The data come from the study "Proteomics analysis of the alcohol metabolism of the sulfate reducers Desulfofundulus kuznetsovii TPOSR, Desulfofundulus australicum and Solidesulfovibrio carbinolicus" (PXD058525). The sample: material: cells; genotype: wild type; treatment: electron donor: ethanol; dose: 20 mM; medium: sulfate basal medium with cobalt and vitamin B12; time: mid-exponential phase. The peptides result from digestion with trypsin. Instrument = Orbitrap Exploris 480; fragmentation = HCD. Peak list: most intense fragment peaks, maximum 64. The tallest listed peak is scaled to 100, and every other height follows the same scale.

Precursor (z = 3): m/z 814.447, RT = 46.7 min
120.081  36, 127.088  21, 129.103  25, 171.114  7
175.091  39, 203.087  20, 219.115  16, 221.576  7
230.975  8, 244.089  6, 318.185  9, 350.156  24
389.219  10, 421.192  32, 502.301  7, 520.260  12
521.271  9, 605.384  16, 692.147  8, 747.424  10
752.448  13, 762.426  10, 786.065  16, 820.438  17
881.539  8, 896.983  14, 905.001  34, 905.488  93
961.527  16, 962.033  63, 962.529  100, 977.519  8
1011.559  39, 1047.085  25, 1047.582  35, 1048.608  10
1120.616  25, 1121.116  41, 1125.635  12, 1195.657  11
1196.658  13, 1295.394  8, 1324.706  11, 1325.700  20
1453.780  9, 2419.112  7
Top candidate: AMFAVLGIDAKEAEDKFGFLLR
Probability correct: 90%
Could also be: n/a
Matched intensity: 30% | Backbone bonds with an ion: 10 of 21 | Observed mass: 2440.319 Da | Order not fixed by the main ion series: A1-M2, G7-D9, A10-K11, A13-K16, G18-R22
Fragment annotation: F immonium = 120.081, a2 = 175.091, b2 = 203.087, internal-FAV = 318.185, b3 = 350.156, b4 = 421.192, b5 = 520.260, y5 = 605.384, y6 = 752.448, y13(2+) = 762.426, y16(2+) = 905.001, y17(2+) = 961.527, y10 = 1195.657, y10+i = 1196.658, y11 = 1324.706